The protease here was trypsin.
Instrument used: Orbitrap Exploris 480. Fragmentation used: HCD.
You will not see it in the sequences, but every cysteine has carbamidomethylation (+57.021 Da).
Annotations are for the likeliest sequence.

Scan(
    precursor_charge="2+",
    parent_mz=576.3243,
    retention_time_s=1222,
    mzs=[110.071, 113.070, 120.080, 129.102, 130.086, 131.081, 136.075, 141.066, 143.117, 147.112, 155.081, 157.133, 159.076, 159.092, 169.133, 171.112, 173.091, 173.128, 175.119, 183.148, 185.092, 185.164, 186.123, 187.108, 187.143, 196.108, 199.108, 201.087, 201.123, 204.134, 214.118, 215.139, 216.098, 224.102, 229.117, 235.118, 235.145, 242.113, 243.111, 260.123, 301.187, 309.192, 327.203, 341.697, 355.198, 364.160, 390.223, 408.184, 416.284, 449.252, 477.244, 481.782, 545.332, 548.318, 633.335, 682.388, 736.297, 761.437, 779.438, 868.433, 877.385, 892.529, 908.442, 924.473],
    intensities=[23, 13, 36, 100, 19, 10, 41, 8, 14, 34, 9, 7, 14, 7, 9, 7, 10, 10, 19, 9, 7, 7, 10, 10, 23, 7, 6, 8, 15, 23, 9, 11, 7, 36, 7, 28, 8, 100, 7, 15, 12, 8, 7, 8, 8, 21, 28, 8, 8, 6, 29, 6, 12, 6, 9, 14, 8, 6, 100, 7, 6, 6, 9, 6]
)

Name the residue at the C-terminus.
It is lysine (K).

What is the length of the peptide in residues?
It contains 11 residues.

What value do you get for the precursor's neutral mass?
Subtract 1.00728 from the m/z and multiply the result by 2: 1150.634 Da.

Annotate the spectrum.
y1 147.112, y2 204.134, y4 416.284, y5 545.332, y6 682.388, y6^2 341.697, y7 779.438, y7^2 390.223, y8 892.529, b2 159.076, b3 260.123, y1-18 129.102, y1-17 130.086, y2-18 186.123, y2-17 187.108, y7-18 761.437, b2-18 141.066, b3-18 242.113, b4-18 355.198, a2 131.081, internal-TI-28 187.143, internal-TI 215.139, internal-PH 235.118, internal-PHE 364.160, internal-TIPH 449.252, internal-IPHE 477.244, internal-PHEIVG 633.335, immonium H 110.071

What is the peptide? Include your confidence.
GTTIPHEIVGK
Estimated confidence: 99%
Not ruled out: none in contention

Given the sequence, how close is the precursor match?
The computed m/z is 576.3246; the error is therefore -0.5 ppm.

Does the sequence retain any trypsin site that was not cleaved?
None.